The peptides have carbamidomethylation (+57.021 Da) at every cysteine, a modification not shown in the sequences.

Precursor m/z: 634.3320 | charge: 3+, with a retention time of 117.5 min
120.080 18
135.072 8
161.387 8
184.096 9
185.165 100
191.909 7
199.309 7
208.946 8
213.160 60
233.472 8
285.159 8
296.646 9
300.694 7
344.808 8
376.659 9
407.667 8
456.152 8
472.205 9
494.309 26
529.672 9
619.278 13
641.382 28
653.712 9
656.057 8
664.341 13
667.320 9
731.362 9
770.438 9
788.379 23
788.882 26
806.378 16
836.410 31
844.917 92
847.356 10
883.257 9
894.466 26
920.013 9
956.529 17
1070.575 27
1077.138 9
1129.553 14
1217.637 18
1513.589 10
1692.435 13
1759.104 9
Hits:
#1 LVIDDQFNSK(+100.02)FPHIK (secure, 99%)
Formula: C88H133N21O26; Calculated mass: 1899.9731 Da; Mass error: +0.6 ppm; Matched intensity: 66%; From protein: Dihydrolipoyl dehydrogenase, mitochondrial (LPD1, P09624); Taxon: Saccharomyces cerevisiae; Measured neutral mass: 1899.974 Da; Order taken from the database: D4-Q6, S9-K10, P12-K15
Ion assignments: 120.080 (imm(F)), 185.165 (a2), 213.160 (b2), 472.205 (IDDQ internal), 494.309 (y4), 641.382 (y5), 664.341 (y10-H2O++), 667.320 (b6-NH3), 788.379 (y12++), 788.882 (y12++ M+1), 836.410 (y13-NH3++), 844.917 (y13++), 894.466 (y14++), 956.529 (y7), 1070.575 (y8), 1217.637 (y9)

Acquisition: Derived from Saccharomyces cerevisiae. Experimental condition: material: mitochondria (mitoplasts); genotype: wild type; extract: anti-succinyllysine enrichment. The peptides result from digestion with trypsin. Precursors were fragmented using HCD; instrument: LTQ Orbitrap Elite.